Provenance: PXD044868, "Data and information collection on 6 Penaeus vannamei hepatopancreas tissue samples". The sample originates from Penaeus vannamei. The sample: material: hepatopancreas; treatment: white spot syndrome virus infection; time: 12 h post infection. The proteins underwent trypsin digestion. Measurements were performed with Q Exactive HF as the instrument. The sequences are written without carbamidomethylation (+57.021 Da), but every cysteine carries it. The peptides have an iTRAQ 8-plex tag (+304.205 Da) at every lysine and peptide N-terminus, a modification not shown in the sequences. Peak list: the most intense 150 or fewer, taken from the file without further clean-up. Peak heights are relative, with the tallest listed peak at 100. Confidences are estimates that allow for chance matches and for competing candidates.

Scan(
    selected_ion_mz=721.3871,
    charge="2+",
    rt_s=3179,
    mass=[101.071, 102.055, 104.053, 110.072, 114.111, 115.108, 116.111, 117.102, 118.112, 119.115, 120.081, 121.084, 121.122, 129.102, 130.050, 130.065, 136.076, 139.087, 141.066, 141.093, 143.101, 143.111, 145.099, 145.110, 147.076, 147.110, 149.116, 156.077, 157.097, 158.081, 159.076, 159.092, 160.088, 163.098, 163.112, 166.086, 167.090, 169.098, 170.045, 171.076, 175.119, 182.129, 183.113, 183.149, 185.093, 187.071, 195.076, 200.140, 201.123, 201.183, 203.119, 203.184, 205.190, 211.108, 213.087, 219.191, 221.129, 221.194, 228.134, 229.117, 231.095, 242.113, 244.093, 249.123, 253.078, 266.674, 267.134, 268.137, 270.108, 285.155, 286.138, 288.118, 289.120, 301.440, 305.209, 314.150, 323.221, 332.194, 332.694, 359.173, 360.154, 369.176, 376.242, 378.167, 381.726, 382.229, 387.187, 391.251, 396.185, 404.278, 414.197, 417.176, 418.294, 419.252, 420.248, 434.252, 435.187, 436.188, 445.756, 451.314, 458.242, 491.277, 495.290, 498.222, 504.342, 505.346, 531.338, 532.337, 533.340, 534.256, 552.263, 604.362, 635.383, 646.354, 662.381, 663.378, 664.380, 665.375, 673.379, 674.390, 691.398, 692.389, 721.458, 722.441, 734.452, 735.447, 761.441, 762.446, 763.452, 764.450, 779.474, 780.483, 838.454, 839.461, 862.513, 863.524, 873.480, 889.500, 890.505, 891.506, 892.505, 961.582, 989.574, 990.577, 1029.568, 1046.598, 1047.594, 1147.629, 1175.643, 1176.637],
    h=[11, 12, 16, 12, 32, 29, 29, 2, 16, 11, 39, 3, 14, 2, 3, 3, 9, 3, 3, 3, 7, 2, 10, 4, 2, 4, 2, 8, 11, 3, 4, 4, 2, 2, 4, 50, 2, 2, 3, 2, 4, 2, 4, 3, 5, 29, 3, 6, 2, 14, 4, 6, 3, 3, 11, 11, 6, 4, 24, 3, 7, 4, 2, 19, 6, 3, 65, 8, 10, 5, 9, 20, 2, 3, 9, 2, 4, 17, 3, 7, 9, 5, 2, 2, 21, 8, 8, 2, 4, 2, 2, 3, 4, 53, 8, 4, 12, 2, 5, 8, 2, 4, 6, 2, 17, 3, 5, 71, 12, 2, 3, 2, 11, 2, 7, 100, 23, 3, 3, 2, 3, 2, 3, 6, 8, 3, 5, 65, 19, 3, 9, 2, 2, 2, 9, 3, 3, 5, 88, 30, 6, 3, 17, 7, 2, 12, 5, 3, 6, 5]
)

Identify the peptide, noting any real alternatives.
NIMVQVGETF, firm, 99%

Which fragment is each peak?
immonium Q: 101.071
immonium E: 102.055
immonium M: 104.053
reporter ion: 114.111
reporter ion: 115.108
reporter ion: 116.111
reporter ion: 117.102
reporter ion: 118.112
reporter ion: 119.115
reporter ion: 121.122
internal-VG-CO: 129.102
internal-VG: 157.097
internal-GE-CO: 159.076
y1: 166.086
y1 13C: 167.090
internal-GE: 187.071
internal-VQ-CO: 200.140
internal-ET-H2O: 213.087
internal-VQ: 228.134
internal-ET: 231.095
y2-H2O: 249.123
y2: 267.134
y2 13C: 268.137
internal-GET-H2O: 270.108
internal-QVG: 285.155
internal-VGE: 286.138
internal-GET: 288.118
internal-GET 13C: 289.120
intact tag: 305.209
internal-MVQ: 359.173
y3-H2O: 378.167
internal-VGET: 387.187
internal-QVGE: 414.197
b1: 419.252
y4-H2O: 435.187
y4-H2O 13C: 436.188
internal-MVQV: 458.242
a2: 504.342
a2 13C: 505.346
b2: 532.337
b2 13C: 533.340
y5-H2O: 534.256
y5: 552.263
a3: 635.383
b3-NH3: 646.354
b3: 663.378
b3 13C: 664.380
a4: 734.452
b4: 762.446
b4 13C: 763.452
b4 13C2: 764.450
a5: 862.513
a5 13C: 863.524
b5-NH3: 873.480
b5: 890.505
b5 13C: 891.506
b5 13C2: 892.505
a6: 961.582
b6: 989.574
b6 13C: 990.577
b7-NH3: 1029.568
b7: 1046.598
b7 13C: 1047.594
b8: 1175.643
b8 13C: 1176.637